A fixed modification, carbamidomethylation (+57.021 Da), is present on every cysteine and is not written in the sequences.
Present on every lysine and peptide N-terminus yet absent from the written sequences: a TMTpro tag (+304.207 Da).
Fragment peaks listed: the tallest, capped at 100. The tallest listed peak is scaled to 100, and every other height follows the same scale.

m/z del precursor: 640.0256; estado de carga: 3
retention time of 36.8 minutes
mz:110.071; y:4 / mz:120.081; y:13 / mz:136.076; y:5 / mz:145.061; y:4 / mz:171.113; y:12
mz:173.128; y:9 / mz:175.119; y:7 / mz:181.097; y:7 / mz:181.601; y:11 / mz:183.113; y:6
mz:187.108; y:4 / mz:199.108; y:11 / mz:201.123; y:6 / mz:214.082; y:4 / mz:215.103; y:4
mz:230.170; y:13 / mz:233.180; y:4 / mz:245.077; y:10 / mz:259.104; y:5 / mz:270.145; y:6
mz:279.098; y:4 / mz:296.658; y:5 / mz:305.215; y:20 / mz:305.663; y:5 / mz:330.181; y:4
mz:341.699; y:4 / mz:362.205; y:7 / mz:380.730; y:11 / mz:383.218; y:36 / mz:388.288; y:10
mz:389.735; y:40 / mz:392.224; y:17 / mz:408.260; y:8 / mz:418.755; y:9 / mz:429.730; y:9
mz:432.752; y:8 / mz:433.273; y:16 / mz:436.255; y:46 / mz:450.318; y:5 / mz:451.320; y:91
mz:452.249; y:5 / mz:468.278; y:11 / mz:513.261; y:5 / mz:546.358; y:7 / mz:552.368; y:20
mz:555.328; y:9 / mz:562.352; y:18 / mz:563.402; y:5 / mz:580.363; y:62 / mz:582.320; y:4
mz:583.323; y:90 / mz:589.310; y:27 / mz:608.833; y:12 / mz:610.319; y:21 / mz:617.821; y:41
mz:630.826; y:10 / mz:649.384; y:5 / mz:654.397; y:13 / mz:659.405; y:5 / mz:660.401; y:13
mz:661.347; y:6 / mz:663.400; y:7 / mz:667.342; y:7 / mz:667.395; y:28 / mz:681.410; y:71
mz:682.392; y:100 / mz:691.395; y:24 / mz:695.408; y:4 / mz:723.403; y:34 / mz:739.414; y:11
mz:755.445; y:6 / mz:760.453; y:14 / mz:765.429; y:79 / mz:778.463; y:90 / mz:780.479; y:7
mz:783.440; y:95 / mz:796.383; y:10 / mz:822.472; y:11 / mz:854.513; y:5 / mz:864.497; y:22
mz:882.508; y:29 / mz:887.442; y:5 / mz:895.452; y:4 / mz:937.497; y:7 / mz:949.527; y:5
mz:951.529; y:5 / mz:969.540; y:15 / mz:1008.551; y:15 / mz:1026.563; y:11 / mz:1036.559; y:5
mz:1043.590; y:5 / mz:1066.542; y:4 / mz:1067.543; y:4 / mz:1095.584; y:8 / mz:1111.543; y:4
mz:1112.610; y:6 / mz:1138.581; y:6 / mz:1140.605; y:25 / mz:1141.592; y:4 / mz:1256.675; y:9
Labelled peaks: 120.081 is imm(F); 145.061 is int(SG); 171.113 is int(PT-CO); 173.128 is int(VT-CO); 181.097 is int(PT-H2O); 183.113 is int(VT-H2O); 187.108 is int(VS); 199.108 is int(PT); 201.123 is int(VT); 259.104 is int(SGN); 305.215 is intact tag; 380.730 is y(4)-H2O^2; 389.735 is y(4)^2; 408.260 is a(1); 436.255 is b(1); 451.320 is y(1); 555.328 is a(2); 562.352 is y(2)-H2O; 580.363 is y(2); 583.323 is b(2); 654.397 is a(3); 663.400 is y(3)-H2O; 681.410 is y(3); 682.392 is b(3); 755.445 is a(4); 760.453 is y(4)-H2O; 765.429 is b(4)-H2O; 778.463 is y(4); 783.440 is b(4); 854.513 is a(5); 864.497 is b(5)-H2O; 882.508 is b(5); 949.527 is y(6); 951.529 is b(6)-H2O; 969.540 is b(6); 1008.551 is b(7)-H2O; 1026.563 is b(7); 1036.559 is y(7); 1112.610 is a(8); 1140.605 is b(8)
Proposed peptides:
#1 MFVTVSGNPTEK, 0.99
Calculated mass: 1917.0527 Da; Precursor error: +1.2 ppm; Cleavages seen: 11 of 11; Protein's organism: Mus musculus; Precursor neutral mass: 1917.055 Da; Residues whose order the peaks leave open: none

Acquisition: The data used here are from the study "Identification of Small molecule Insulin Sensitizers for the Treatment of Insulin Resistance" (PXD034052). Sample from Mus musculus. The sample: multiplex: pooled TMTpro-16plex channels of mixed experimental conditions. Protein cleavage by trypsin. MS2 spectra: HCD, acquired on Orbitrap Eclipse.